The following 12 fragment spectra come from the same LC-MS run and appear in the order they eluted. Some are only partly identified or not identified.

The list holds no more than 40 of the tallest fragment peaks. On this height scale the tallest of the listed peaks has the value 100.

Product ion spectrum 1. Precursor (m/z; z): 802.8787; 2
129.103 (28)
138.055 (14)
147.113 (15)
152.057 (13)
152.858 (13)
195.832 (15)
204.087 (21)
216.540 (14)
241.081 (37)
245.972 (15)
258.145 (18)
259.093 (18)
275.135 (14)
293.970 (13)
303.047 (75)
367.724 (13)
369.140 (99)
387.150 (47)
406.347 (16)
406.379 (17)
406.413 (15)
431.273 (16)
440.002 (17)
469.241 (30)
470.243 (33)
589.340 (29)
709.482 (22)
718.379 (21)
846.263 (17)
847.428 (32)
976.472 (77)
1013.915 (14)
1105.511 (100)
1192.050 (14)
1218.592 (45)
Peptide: EEQLEEEESARQK
ID confidence: 99%
Other candidates: none close
Mass error: +6.4 ppm
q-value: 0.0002
Source protein: Myosin-9 (MYH9, P35579)
Termini: one end was not made by the enzyme
Order taken from the database: S9-A10, R11-Q12
Marked peaks:
129.103 → y1-H2O
147.113 → y1
241.081 → b2-H2O
258.145 → y2-NH3
259.093 → b2
369.140 → b3-H2O
387.150 → b3
431.273 → y3
589.340 → y5
718.379 → y6
847.428 → y7
976.472 → y8
1105.511 → y9
1218.592 → y10

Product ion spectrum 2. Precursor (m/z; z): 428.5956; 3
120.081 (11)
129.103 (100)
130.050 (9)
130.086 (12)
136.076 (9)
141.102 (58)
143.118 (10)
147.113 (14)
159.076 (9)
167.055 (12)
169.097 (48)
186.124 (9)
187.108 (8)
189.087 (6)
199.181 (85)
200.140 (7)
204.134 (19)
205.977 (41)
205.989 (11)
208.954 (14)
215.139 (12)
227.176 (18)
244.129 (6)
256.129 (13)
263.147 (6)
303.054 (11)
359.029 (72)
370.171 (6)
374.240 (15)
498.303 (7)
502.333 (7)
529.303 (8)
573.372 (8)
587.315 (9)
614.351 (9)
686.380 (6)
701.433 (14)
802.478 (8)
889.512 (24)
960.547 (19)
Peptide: IIPASTGAAKAVGK
ID confidence: 99%
Other candidates: none close
Mass error: +3.2 ppm
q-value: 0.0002
Source protein: Glyceraldehyde-3-phosphate dehydrogenase (GAPDH, P04406)
Termini: one end was not made by the enzyme
Order taken from the database: G7-A8, A11-V12
Marked peaks:
129.103 → y1-H2O
130.086 → y1-NH3
147.113 → y1
186.124 → y2-H2O
187.108 → y2-NH3
199.181 → a2
204.134 → y2
227.176 → b2
256.129 → int(PAS)
374.240 → y4
502.333 → y5
529.303 → y12++
573.372 → y6
701.433 → y8
802.478 → y9
889.512 → y10
960.547 → y11

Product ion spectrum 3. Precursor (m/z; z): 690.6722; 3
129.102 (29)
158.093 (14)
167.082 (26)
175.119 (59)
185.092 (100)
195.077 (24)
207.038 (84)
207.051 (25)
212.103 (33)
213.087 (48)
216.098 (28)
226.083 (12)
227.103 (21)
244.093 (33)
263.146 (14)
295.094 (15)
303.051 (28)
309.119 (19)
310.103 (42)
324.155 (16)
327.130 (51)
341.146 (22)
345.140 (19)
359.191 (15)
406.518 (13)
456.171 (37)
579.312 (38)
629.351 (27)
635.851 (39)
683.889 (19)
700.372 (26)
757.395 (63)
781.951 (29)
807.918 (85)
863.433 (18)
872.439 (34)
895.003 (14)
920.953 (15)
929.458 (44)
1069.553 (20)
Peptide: DPNETNEIANANSRQQIR
ID confidence: 90%
Other candidates: none close
Mass error: +3.0 ppm
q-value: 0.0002
Source protein: Large ribosomal subunit protein eL19 (RPL19, P84098)
Termini: one end was not made by the enzyme
Order taken from the database: D1-P2, A9-I17
Marked peaks:
158.093 → y1-NH3
175.119 → y1
185.092 → a2
195.077 → b2-H2O
212.103 → int(PN)
213.087 → b2
216.098 → int(TN)
226.083 → int(NE-H2O)
244.093 → int(NE)
309.119 → b3-H2O
310.103 → b3-NH3
327.130 → b3
341.146 → int(PNE)
345.140 → int(NET)
456.171 → b4
579.312 → y10++
635.851 → y11++
700.372 → y12++
757.395 → y13++
807.918 → y14++
863.433 → y15-H2O++
872.439 → y15++
920.953 → y16-NH3++
929.458 → y16++
1069.553 → y9-NH3

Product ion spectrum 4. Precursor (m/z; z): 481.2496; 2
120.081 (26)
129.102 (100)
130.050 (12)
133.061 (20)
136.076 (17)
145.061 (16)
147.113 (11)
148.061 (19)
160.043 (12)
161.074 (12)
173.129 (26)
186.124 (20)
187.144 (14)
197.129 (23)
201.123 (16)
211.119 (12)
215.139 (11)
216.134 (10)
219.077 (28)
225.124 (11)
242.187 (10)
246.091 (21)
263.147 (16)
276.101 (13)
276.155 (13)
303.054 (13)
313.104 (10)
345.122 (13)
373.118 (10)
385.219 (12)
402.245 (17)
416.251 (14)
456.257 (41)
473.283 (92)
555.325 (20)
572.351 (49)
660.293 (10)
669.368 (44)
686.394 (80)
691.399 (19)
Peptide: SGMNVARLN
ID confidence: 99%
Other candidates: none close
Mass error: +3.7 ppm
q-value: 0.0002
Source protein: Pyruvate kinase PKM (PKM, P14618)
Termini: one end was not made by the enzyme
Order taken from the database: S1-G2, R7-L8
Marked peaks:
133.061 → y1
145.061 → b2
246.091 → int(MN)
276.101 → b3
373.118 → b4-NH3
385.219 → y3-NH3
402.245 → y3
456.257 → y4-NH3
473.283 → y4
555.325 → y5-NH3
572.351 → y5
669.368 → y6-NH3
686.394 → y6

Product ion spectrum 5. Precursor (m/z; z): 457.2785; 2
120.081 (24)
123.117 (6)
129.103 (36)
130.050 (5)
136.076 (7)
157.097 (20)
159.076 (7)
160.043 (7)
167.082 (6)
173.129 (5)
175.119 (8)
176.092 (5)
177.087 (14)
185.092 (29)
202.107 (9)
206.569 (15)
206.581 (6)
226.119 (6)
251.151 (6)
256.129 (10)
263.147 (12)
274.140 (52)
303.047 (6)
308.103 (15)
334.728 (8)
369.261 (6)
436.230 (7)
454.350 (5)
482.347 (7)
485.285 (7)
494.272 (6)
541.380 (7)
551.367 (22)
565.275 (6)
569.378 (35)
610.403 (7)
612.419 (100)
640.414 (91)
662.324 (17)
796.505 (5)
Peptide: RVIISAPSA
ID confidence: 99%
Other candidates: none close
Mass error: +3.5 ppm
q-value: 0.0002
Source protein: Glyceraldehyde-3-phosphate dehydrogenase (GAPDH, P04406)
Termini: one end was not made by the enzyme
Order taken from the database: R1-I3, S8-A9
Marked peaks:
159.076 → y2-H2O
177.087 → y2
256.129 → y3-H2O
274.140 → y3
369.261 → b3
454.350 → a4
482.347 → b4
541.380 → a5
551.367 → b5-H2O
569.378 → b5
612.419 → a6
640.414 → b6

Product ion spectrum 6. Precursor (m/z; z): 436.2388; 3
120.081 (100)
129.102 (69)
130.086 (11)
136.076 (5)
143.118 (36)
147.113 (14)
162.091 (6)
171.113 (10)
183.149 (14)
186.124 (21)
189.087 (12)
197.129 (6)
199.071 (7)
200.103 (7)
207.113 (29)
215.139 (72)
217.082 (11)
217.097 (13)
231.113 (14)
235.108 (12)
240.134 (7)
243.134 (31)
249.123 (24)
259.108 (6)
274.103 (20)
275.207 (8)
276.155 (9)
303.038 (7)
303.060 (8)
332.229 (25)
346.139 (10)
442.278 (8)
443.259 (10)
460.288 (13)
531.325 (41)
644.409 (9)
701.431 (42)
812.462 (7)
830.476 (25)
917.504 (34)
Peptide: LEFSEGLAQGKK
ID confidence: 99%
Other candidates: none close
Mass error: +1.3 ppm
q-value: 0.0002
Source protein: Noggin (NOG, Q13253)
Termini: one end was not made by the enzyme
Order taken from the database: L1-E2
Marked peaks:
120.081 → immonium F
129.102 → y1-H2O
130.086 → y1-NH3
143.118 → int(GL-CO)
147.113 → y1
171.113 → int(GL)
186.124 → int(GK)
189.087 → int(SE-CO)
199.071 → int(SE-H2O)
200.103 → int(AQ)
207.113 → int(FS-CO)
215.139 → a2
217.082 → int(SE)
217.097 → int(FS-H2O)
235.108 → int(FS)
243.134 → b2
274.103 → int(SEG)
275.207 → y2
332.229 → y3
442.278 → y4-H2O
443.259 → y4-NH3
460.288 → y4
531.325 → y5
644.409 → y6
701.431 → y7
812.462 → y8-H2O
830.476 → y8
917.504 → y9

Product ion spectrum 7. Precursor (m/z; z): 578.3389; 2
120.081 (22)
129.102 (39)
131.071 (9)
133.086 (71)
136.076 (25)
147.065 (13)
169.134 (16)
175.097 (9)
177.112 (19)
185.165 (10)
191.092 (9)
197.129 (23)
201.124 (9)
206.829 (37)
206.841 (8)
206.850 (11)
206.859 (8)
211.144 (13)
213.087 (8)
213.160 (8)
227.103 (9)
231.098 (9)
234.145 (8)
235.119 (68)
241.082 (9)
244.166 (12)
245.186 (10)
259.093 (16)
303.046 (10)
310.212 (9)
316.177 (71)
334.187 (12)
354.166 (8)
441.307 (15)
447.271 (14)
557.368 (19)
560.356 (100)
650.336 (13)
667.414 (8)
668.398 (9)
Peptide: EEIVQPIISK
ID confidence: 75%
Other candidates: other (confidence 25%)
Marked peaks:
129.102 → y1-H2O
231.098 → a2
234.145 → y2
241.082 → b2-H2O
259.093 → b2
354.166 → b3-H2O
557.368 → y5
667.414 → y6-H2O
668.398 → y6-NH3

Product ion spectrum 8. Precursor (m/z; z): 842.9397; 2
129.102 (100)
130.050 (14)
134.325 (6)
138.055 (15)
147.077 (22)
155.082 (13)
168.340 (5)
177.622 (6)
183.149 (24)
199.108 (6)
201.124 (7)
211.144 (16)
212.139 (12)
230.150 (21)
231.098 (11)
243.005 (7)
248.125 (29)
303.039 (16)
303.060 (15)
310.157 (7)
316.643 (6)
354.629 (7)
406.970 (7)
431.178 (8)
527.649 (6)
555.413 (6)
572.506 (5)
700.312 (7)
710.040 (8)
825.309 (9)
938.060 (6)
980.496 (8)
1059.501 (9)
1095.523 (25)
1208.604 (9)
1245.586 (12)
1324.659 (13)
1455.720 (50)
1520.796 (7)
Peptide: TKPIWTRNPDDITQ
ID confidence: 90%
Other candidates: none close
Mass error: +4.0 ppm
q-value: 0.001
Termini: one end was not made by the enzyme
Order taken from the database: T1-K2, P3-I4, T6-D11
Marked peaks:
130.050 → y1-NH3
147.077 → y1
212.139 → b2-H2O
230.150 → b2
231.098 → y2-NH3
248.125 → y2
1059.501 → y9
1245.586 → y10
1324.659 → b11
1455.720 → y12
1520.796 → b13-H2O

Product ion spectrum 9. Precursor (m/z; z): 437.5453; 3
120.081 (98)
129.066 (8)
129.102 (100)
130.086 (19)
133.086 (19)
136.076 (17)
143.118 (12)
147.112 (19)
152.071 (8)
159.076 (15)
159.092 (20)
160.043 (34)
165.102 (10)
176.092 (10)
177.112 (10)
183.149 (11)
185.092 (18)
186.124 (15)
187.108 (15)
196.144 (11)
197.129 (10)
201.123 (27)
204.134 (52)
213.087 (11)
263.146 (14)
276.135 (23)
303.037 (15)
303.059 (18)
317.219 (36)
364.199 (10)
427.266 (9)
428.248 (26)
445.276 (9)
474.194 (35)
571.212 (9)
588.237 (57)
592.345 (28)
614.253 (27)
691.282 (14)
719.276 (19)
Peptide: SRDDNMFQIGK
ID confidence: 99%
Other candidates: none close
Mass error: +4.3 ppm
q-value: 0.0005
Source protein: Activated RNA polymerase II transcriptional coactivator p15 (SUB1, P53999)
Termini: one end was not made by the enzyme
Order taken from the database: S1-D4
Marked peaks:
120.081 → immonium F
129.102 → y1-H2O
130.086 → y1-NH3
147.112 → y1
186.124 → y2-H2O
187.108 → y2-NH3
204.134 → y2
276.135 → int(FQ)
317.219 → y3
427.266 → y4-H2O
428.248 → y4-NH3
445.276 → y4
474.194 → b4
571.212 → b5-NH3
588.237 → b5
592.345 → y5
691.282 → a6
719.276 → b6

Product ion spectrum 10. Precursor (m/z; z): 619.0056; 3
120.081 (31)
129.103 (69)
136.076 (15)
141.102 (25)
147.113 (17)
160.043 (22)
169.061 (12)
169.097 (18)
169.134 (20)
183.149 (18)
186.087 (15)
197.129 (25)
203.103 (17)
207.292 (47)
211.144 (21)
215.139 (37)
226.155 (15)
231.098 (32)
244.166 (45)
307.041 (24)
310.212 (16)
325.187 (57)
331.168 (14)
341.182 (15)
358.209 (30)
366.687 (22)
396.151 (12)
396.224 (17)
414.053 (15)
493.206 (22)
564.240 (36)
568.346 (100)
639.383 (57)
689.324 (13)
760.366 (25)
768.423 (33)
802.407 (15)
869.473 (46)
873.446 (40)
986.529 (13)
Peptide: APEEHPVLLTEAPLNPK
ID confidence: 99%
Other candidates: none close
Mass error: +3.4 ppm
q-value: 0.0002
Termini: one end was not made by the enzyme
Order taken from the database: A1-P2, E3-H5, P6-V7, P13-L14
Marked peaks:
129.103 → y1-H2O
141.102 → a2
147.113 → y1
169.097 → b2
169.134 → int(PV-CO)
183.149 → int(PL-CO)
197.129 → int(PV)
203.103 → int(TE-CO)
211.144 → int(PL)
215.139 → int(LT)
226.155 → y2-H2O
231.098 → int(TE)
244.166 → y2
310.212 → int(PVL)
325.187 → int(PLN)
341.182 → y3-NH3
358.209 → y3
396.151 → int(EEH)
396.224 → int(APLN)
493.206 → int(PEEH)
564.240 → b5
568.346 → y5
639.383 → y6
689.324 → int(PEEHPV)
760.366 → b7
768.423 → y7
869.473 → y8
873.446 → b8
986.529 → b9

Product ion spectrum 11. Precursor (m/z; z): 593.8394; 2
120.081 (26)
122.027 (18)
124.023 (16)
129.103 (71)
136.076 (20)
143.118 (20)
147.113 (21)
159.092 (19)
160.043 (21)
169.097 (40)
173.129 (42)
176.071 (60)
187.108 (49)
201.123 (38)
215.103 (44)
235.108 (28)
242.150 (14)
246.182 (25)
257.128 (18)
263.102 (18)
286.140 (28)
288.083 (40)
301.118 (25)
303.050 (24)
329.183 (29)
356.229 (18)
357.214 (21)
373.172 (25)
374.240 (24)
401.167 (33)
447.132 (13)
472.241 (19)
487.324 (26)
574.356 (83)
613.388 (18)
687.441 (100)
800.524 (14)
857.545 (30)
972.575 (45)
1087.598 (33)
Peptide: VDDGLISLQVK
ID confidence: 99%
Other candidates: none close
Mass error: +3.2 ppm
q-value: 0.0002
Source protein: Pyruvate kinase PKM (PKM, P14618)
Termini: one end was not made by the enzyme
Order taken from the database: none
Marked peaks:
129.103 → y1-H2O
147.113 → y1
173.129 → int(IS-CO)
187.108 → a2
201.123 → int(IS)
215.103 → b2
242.150 → int(LQ)
246.182 → y2
286.140 → int(DGL)
288.083 → int(DDG)
329.183 → int(SLQ)
356.229 → y3-H2O
357.214 → y3-NH3
374.240 → y3
401.167 → int(DDGL)
487.324 → y4
574.356 → y5
687.441 → y6
800.524 → y7
857.545 → y8
972.575 → y9
1087.598 → y10

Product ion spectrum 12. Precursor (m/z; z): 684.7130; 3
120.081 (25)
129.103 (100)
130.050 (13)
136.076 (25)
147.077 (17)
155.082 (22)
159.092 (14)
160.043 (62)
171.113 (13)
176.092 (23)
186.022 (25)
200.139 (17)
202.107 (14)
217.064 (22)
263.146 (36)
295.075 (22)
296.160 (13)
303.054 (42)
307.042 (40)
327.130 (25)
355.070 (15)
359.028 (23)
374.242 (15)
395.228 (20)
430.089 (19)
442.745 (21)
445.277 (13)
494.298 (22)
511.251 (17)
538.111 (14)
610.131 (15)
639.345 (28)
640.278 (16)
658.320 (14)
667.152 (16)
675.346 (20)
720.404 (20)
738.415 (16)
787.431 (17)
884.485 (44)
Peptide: VGINYQPPTVVPGGDLAKVQ
ID confidence: 90%
Other candidates: none close
Mass error: +5.9 ppm
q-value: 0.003
Termini: one end was not made by the enzyme
Order taken from the database: V1-Q6, P7-V11, G13-L16, K18-V19
Marked peaks:
129.103 → a2
130.050 → y1-NH3
136.076 → immonium Y
147.077 → y1
296.160 → int(PPT)
327.130 → int(PGGD)
374.242 → y3
395.228 → int(PPTV)
442.745 → y9++
445.277 → y4
494.298 → int(PPTVV)
511.251 → int(PGGDLA)
658.320 → b6-NH3
675.346 → b6
787.431 → y8
884.485 → y9

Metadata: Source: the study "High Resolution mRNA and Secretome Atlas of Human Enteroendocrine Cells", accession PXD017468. Source organism: Homo sapiens. Recorded for this sample: material: organoid conditioned medium; treatment: forskolin; dose: 10 µM; time: 24 h secretion after 5 days differentiation; extract: 10 kDa filtrate, endogenous peptides. Proteolytic enzyme: trypsin. Acquisition: HCD on Q Exactive HF.